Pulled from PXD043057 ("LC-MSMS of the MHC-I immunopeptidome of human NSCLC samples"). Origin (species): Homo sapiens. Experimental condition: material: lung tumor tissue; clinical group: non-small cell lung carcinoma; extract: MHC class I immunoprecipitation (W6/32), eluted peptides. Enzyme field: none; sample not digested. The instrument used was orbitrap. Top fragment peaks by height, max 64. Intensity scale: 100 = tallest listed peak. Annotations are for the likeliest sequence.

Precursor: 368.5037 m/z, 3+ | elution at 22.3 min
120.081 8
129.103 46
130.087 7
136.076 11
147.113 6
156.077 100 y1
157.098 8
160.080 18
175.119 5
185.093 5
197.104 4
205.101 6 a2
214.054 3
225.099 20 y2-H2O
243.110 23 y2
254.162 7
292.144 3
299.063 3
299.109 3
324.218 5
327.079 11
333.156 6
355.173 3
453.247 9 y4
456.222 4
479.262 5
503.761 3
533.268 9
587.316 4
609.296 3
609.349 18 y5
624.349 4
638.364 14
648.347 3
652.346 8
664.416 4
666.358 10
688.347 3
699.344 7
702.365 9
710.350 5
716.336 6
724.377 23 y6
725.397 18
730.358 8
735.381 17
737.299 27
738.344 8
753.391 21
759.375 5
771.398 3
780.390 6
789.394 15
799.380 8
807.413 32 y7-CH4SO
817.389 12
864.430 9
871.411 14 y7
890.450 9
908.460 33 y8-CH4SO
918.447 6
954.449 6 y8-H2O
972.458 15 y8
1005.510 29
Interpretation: MTM(+15.99)DRPLSH
Estimated probability: 95%
Mods: oxidation on M3; Formula: C44H74N14O15S2; Calculated mass: 1102.4900 Da; Mass error: -0.6 ppm; Matched intensity: 39%; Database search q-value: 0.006; Species: Homo sapiens; Measured neutral mass: 1102.489 Da; Order not shown by the fragments: P6-L7